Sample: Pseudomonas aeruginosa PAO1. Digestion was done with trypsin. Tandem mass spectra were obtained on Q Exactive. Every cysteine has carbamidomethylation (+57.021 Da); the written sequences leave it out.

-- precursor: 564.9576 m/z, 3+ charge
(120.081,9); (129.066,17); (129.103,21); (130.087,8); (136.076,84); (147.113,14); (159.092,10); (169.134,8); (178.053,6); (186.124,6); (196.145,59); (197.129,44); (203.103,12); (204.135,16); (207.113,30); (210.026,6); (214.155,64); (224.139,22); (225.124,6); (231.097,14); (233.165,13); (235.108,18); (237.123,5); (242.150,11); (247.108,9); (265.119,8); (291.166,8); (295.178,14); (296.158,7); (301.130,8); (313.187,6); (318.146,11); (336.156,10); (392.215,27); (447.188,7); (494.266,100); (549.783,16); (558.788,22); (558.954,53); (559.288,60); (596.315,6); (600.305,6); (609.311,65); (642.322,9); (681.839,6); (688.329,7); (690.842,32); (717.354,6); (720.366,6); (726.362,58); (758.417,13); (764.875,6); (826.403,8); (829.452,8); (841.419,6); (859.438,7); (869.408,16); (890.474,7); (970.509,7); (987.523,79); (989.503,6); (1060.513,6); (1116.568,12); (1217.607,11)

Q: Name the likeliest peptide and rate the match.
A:
1. QIAYTEPAVRGDTSGK [99%]

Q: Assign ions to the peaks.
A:
129.103  y1-18
130.087  y1-17
136.076  imm Y
147.113  y1
186.124  y2-18
203.103  TE-28 internal
204.135  y2
207.113  AY-28 internal
214.155  a2
224.139  b2-18
225.124  b2-17
231.097  TE internal
235.108  AY internal
237.123  YT-28 internal
242.150  b2
247.108  YT-18 internal
265.119  YT internal
291.166  y3
295.178  b3-18
296.158  b3-17
313.187  b3
318.146  AYT-18 internal
336.156  AYT internal
392.215  y4
494.266  y10^2
549.783  y11-18^2
558.788  y11^2
558.954  precursor-18^3
559.288  precursor-18^3 13C
596.315  PAVRGD internal
600.305  y12-18^2
609.311  y12^2
642.322  b12-18^2
681.839  y13-18^2
688.329  b6-18
690.842  y13^2
717.354  y14-18^2
720.366  y7
726.362  y14^2
764.875  b15-18^2
890.474  y9
987.523  y10
1116.568  y11
1217.607  y12

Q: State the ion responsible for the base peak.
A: The peak at m/z 494.266 comes from y10^2, that is, the last 10 residues (PAVRGDTSGK), charge 2+.